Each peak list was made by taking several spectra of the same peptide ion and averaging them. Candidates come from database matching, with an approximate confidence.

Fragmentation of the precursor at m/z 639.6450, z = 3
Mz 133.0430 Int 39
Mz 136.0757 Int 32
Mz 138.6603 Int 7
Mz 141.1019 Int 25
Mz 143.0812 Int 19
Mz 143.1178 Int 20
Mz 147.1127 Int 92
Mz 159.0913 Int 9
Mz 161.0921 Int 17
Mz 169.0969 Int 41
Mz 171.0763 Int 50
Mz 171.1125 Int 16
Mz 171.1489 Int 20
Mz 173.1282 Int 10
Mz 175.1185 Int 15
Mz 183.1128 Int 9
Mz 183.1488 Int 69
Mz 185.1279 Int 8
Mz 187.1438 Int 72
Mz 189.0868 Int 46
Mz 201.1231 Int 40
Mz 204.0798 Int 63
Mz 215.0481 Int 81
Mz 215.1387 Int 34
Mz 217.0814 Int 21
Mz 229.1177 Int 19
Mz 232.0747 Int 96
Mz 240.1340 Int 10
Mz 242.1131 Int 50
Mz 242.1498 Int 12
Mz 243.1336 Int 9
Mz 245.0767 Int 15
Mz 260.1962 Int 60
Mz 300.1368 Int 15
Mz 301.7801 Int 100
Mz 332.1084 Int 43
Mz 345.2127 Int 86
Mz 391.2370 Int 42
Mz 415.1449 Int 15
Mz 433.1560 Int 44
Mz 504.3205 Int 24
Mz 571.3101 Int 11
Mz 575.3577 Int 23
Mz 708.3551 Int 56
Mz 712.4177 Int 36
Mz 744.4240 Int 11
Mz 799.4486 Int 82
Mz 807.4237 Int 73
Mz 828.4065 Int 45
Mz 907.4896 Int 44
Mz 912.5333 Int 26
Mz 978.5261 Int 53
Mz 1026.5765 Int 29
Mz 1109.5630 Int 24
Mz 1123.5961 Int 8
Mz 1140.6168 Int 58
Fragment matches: 232.0747 [b2] | 147.1127 [y1] | 799.4486 [y7] | 204.0798 [a2] | 260.1962 [y2] | 1140.6168 [y10] | 433.1560 [internal-TSED] | 332.1084 [internal-SED] | 391.2370 [y3] | 133.0430 [C(cam) immonium] | 712.4177 [y6] | 1026.5765 [y9] | 912.5333 [y8] | 504.3205 [y4] | 575.3577 [y5] | 1123.5961 [y10-NH3]
Best candidate: AC[+57.0215]TSEDINNLSHALMLK (confidence 99%)
PTMs: carbamidomethylation on C2
Formula: C79H133N23O28S2
Share of listed intensity explained: 37%
Taxon: Escherichia coli

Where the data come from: Sample origin: Escherichia coli. Fragmented by HCD.